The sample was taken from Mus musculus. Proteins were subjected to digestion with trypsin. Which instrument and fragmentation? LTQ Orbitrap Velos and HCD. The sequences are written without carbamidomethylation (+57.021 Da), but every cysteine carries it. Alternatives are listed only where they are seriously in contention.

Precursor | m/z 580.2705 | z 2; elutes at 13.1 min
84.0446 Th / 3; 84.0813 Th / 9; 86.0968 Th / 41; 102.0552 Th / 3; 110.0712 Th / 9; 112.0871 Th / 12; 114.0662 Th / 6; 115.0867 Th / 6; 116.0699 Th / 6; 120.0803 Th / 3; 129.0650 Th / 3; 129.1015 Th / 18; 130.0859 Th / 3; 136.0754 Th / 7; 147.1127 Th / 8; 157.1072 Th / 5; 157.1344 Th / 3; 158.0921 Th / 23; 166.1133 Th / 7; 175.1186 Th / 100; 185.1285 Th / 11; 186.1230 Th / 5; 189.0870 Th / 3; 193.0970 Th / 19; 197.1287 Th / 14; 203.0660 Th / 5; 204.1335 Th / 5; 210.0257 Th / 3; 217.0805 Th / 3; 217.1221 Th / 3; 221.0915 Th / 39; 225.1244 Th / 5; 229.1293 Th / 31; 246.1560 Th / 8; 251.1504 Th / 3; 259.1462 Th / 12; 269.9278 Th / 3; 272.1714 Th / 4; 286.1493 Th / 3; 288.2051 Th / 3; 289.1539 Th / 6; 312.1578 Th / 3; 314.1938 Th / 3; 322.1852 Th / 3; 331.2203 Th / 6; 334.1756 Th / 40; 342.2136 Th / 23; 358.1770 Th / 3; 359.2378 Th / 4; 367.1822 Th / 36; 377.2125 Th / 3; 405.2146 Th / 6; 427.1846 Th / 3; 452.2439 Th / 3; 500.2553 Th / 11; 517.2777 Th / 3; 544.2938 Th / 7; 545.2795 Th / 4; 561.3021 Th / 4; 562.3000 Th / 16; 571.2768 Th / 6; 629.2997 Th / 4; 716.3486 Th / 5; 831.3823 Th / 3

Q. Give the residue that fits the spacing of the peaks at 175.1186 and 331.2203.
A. The distance between the peaks is 156.1017, which fits the residue mass of arginine (R), 156.1011.

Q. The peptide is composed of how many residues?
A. 10 residues in total.

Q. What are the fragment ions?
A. 175.1186 [y1 +R], 331.2203 [y2 +R], 517.2777 [y4 +GE], 367.1822 [y6++ +SE], 225.1244 [b2 +[Gln->pyro-Glu]-QL], 312.1578 [b3 +S], 427.1846 [b4 +D], 157.1072 [y1-H2O], 158.0921 [y1-NH3], 314.1938 [y2-NH3], 500.2553 [y4-NH3], 629.2997 [y5-NH3], 358.1770 [y6-H2O++], 84.0446 [a1], 197.1287 [a2], 86.0968 [L/I immonium], 102.0552 [E immonium], 112.0871 [R-NH3 immonium]

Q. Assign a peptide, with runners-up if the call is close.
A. [Gln->pyro-Glu]-QLSDSEGERR
Estimated confidence: 98%
Other contenders: nothing close